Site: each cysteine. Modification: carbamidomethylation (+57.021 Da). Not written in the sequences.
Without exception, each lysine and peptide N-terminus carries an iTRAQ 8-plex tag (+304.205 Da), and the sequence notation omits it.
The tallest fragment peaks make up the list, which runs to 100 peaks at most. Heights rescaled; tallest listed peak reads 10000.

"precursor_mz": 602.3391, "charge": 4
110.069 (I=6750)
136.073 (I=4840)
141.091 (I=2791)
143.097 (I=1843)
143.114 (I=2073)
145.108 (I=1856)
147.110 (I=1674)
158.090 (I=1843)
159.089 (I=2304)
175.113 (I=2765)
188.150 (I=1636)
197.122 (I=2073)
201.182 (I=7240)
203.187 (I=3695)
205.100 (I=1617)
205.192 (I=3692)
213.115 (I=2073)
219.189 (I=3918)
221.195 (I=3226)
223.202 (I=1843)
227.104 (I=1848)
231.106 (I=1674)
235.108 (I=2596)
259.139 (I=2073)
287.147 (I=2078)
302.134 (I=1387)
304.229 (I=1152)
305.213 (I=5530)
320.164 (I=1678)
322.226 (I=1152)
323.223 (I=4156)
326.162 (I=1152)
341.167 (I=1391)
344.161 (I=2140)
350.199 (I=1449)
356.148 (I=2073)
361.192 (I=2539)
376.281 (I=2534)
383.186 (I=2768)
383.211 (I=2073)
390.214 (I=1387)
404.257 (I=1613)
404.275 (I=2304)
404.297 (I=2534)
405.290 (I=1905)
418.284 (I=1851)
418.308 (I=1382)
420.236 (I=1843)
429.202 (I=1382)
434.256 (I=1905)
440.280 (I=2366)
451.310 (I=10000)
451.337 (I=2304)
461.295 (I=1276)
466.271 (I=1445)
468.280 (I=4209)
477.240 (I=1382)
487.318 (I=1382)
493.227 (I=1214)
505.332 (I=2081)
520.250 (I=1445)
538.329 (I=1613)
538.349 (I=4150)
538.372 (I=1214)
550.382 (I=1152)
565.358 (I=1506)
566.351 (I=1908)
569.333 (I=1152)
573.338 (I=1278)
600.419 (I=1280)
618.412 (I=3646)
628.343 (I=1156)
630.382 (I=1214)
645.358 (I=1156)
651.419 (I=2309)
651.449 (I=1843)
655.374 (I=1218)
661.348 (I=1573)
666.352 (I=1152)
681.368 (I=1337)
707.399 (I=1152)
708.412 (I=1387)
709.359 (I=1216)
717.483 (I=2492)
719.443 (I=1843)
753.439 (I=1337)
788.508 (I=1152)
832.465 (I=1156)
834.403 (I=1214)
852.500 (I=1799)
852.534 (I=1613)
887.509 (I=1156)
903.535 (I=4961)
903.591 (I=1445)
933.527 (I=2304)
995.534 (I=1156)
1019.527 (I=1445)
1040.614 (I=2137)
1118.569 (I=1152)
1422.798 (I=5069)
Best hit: VTIVADHPGIDFGELSK
P(correct): 99%
Next best: none found
Calculated mass: 2405.3416 Da; Matched intensity: 25%; Bonds covered: 11 of 16; From protein: HMG box domain-containing protein (HMGXB4, A0ABI7Z1A9); Position in protein: 466-482; Species: Felis catus; Precursor neutral mass: 2405.327 Da; Order taken from the database: G9-D11, F12-L15
Peaks accounted for: y1 (451.310), imm. H (110.069), intact tag (305.213), b11 (1422.798), b6 (903.535), y2 (538.349), b3 (618.412), a1 (376.281), b4 (717.483), b1 (404.275), b7 (1040.614), b2 (505.332), b2-H2O (487.318), b8++ (569.333), b5 (788.508)

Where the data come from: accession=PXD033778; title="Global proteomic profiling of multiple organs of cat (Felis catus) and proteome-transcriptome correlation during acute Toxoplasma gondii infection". The biological source of the sample is Felis catus. Sample details: time: 7 days post-infection. The proteins had been digested by trypsin. Note that the instrument was TripleTOF 5600.